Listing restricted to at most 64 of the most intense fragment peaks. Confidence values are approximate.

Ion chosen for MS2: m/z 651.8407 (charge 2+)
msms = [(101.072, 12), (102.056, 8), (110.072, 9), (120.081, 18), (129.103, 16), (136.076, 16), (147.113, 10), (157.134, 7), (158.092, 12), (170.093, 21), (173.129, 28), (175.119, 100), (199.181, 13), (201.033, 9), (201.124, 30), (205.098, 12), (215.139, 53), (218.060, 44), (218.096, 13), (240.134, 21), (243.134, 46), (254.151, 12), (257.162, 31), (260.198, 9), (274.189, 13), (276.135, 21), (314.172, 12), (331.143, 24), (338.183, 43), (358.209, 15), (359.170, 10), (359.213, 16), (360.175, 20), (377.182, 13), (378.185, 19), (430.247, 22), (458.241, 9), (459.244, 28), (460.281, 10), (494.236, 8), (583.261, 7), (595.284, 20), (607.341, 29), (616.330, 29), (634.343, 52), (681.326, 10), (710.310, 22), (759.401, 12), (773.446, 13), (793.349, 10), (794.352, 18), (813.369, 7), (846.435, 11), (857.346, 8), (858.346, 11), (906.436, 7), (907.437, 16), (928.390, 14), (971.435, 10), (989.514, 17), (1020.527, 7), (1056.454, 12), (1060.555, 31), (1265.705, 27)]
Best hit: LEASEAEIAELK
Certainty: 99%
Mods: none
Monoisotopic mass: 1301.6715 Da
Matched intensity: 18%
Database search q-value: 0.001
Protein: Uncharacterized protein (SMACR_03465, A0A8S8ZXP4)
Fragment ions:
ion	m/z
y1 +K	147.113
y2 +L	260.198
y4 +AE	460.281
y7 +AEI	773.446
y9 +SE	989.514
y10 +A	1060.555
b2 +LE	243.134
b3 +A	314.172
y1-18	129.103
a2	215.139
imm E	102.056

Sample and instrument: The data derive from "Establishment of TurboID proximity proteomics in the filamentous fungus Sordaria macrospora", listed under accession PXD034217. Species sampled: Sordaria macrospora. The sample: material: mycelium; medium: Sordaria Westergaard's medium with 50 nM biotin and 40 mg/L arginine; time: 4 days growth; treatment: biotin boost 10 µM, 30 min; extract: biotin affinity purification (Strep-Tactin). The proteins had been digested by trypsin. Measurements were performed with Q Exactive HF as the instrument. Charge deconvolution was applied to those fragments whose charge was readable.